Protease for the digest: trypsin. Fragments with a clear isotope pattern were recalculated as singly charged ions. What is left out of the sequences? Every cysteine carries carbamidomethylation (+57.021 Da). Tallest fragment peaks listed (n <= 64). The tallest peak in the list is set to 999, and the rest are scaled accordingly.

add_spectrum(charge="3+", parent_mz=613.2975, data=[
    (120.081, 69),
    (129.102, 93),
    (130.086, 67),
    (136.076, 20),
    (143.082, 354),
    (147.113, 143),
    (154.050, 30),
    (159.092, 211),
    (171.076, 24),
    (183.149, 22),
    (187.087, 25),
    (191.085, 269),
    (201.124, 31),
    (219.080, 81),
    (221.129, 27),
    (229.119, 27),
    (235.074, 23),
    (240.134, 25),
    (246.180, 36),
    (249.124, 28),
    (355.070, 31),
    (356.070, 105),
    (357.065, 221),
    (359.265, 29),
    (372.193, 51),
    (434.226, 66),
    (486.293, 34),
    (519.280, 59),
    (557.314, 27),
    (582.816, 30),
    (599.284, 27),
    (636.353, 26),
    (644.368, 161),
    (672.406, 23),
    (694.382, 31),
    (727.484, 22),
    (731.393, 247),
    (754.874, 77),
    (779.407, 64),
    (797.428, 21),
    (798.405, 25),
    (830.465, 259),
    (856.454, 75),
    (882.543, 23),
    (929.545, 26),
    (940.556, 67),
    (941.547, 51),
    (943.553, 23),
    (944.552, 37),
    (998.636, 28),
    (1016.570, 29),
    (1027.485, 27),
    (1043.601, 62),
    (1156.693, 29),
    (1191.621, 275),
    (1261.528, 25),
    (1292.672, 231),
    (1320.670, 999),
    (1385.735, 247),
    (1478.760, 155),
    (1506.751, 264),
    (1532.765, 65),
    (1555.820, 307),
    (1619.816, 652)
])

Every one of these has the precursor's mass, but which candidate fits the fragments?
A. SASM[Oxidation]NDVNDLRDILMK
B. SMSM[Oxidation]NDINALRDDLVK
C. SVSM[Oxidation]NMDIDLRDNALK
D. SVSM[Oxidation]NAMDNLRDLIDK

Candidate B. Count the b and y ions that match: 1 for A, 10 for B, 1 for C and 1 for D.

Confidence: 0.90
Competing matches: SM[Oxidation]SMNDINALRDDLVK, probability 0.05
Peaks accounted for under the best match: 147.11: y1; 246.18: y2; 359.27: y3; 929.55: y8; 1043.60: y9; 636.35: y11 2+; 1385.74: y12; 1532.77: y13; 1619.82: y14; 219.08: b2; 129.10: y1-H2O; 130.09: y1-NH3; 191.09: a2